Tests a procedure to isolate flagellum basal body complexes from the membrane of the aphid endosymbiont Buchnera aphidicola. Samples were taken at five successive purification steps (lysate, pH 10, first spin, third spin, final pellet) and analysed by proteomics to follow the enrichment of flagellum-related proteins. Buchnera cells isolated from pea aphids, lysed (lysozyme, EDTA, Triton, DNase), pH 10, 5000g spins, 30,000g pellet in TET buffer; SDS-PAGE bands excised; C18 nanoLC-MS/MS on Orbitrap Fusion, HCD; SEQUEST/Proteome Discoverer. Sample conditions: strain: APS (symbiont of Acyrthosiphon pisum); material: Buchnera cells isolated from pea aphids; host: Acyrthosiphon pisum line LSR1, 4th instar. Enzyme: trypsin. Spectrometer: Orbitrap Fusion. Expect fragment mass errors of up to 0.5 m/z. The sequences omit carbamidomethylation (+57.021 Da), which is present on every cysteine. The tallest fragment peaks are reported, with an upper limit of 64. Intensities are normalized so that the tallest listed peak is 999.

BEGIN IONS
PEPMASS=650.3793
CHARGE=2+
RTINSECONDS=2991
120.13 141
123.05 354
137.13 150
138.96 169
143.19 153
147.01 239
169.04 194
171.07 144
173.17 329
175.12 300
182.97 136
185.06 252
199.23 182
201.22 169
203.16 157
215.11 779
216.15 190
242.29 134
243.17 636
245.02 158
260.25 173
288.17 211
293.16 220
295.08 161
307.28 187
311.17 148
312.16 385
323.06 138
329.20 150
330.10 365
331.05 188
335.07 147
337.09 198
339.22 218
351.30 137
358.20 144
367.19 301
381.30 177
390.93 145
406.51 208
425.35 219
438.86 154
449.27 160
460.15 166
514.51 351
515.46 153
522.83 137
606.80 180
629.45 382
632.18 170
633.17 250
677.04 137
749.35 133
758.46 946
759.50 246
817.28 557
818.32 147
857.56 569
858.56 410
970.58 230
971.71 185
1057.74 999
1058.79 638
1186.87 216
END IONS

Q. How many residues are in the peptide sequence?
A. 11 residues long.

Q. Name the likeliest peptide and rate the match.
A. LESLVEDLILR [99%]

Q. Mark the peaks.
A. y1 at 175.12 | a2 at 215.11 | b2 at 243.17 | y2 at 288.17 | b3-H2O at 312.16 | b3 at 330.10 | b4-H2O at 425.35 | y4 at 514.51 | y4 13C at 515.46 | y5 at 629.45 | y6 at 758.46 | y6 13C at 759.50 | y7 at 857.56 | y8 at 970.58 | y9 at 1057.74 | y9 13C at 1058.79